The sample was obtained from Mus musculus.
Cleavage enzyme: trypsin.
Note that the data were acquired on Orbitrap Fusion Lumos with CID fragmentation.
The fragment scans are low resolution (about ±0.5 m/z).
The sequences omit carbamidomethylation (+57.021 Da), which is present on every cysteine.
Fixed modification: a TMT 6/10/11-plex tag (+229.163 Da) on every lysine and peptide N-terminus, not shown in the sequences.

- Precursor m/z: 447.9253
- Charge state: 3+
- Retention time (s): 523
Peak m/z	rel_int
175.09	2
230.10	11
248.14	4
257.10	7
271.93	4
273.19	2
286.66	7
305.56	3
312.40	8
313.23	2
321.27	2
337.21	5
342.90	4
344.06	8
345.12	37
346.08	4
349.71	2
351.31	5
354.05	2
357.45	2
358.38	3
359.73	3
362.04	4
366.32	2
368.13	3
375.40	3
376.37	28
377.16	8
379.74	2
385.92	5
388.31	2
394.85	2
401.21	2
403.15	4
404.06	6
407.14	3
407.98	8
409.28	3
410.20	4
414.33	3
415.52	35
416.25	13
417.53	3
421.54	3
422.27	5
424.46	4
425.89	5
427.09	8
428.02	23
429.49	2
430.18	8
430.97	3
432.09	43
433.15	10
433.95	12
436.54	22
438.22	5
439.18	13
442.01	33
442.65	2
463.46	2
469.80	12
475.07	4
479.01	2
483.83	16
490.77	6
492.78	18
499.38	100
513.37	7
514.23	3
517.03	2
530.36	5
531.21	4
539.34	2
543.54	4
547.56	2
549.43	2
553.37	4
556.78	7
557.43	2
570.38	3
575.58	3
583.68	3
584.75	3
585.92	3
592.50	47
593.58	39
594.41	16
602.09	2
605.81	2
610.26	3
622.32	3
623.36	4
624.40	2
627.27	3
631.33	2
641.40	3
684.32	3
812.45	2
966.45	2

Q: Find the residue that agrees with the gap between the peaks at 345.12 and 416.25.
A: Gap of 71.13 observed, consistent with residue mass 71.04 for alanine (A).

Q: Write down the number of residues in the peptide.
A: Length: 7 residues.

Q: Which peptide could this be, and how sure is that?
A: DAREQHK
Assignment confidence: secure, 99%
Other possibilities: none found

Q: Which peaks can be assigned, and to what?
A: 345.12 b1, 376.37 y1, 415.52 b5²⁺, 416.25 b2, 442.01 prec-H2O³⁺, 483.83 b6²⁺, 499.38 y6²⁺, 513.37 y2, 514.23 y2 isotope, 641.40 y3